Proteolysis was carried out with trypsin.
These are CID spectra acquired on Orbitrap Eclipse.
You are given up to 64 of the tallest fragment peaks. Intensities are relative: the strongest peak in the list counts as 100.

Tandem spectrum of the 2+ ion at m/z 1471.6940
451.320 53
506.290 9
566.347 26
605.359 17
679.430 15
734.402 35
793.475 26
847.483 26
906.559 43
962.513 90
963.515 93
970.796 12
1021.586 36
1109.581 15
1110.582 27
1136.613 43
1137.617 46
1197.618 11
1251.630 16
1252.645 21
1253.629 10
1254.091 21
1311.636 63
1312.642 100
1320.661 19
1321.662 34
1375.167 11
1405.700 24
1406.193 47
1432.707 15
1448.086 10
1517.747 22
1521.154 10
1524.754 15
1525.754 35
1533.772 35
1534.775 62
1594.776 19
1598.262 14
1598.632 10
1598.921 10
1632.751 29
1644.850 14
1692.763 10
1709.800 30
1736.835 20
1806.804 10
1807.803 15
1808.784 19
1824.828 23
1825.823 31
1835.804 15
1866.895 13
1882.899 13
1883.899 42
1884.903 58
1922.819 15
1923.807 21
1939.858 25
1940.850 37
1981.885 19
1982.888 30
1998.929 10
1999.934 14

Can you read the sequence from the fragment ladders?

Charge 2+ and m/z 1471.6940 put the neutral mass of the precursor at 2941.373 Da.

From the C-terminus, the y series, with water plus one proton (19.018) as its origin:
y1 451.320: +432.302 = K(+304.21)
y2 566.347: +115.027 = D
y3 679.430: +113.083 = L/I
y4 793.475: +114.045 = N
y5 906.559: +113.084 = L/I
y6 1021.586: +115.027 = D
y7 1136.613: +115.027 = D
y8 1251.630: +115.017 = D
MH+ minus the last y ion: 1690.75 = a gap, not read here

The b series is read from the N-terminus and starts from a proton (1.007):
b2 506.290: +505.283 = a gap that could be N + S, after taking off the terminal +304.21
b3 605.359: +99.069 = V
b4 734.402: +129.043 = E
b5 847.483: +113.081 = L/I
b6 962.513: +115.030 = D
b7 1109.581: +147.068 = F
b9 1311.636: +202.055 = a gap that could be D + S
b11 1524.754: +213.118 = a gap that could be G + R, or N + V

The complement of y 1251.630 lies 167.00 from b 1524.754: S(+79.97)

What the steps support is <gap 505.283>VELDF<gap 202.055><gap 213.118>S[+79.9663]DDDLNLDK[+304.2071]; they leave the rest open. Mass does not tell L from I, so L stands for either.

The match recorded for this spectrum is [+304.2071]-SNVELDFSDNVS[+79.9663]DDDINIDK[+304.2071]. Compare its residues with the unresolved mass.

505.283 Da is [+304.2071]-SN, whose residues add up to 505.282.
202.055 Da is SD, whose residues add up to 202.059.
213.118 Da is NV, whose residues add up to 213.111.
Whole peptide: calculated 2941.373 Da, measured 2941.373.

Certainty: confident
Fragment annotation:
* 451.320 = y1
* 506.290 = b2
* 566.347 = y2
* 605.359 = b3
* 679.430 = y3
* 734.402 = b4
* 793.475 = y4
* 847.483 = b5
* 906.559 = y5
* 962.513 = b6
* 963.515 = b6 13C
* 1021.586 = y6
* 1109.581 = b7
* 1136.613 = y7
* 1137.617 = y7 13C
* 1251.630 = y8
* 1311.636 = b9
* 1312.642 = b9 13C
* 1320.661 = y9-H3PO4
* 1524.754 = b11
* 1533.772 = y11-H3PO4
* 1534.775 = y11-H3PO4 13C
* 1882.899 = y14-H3PO4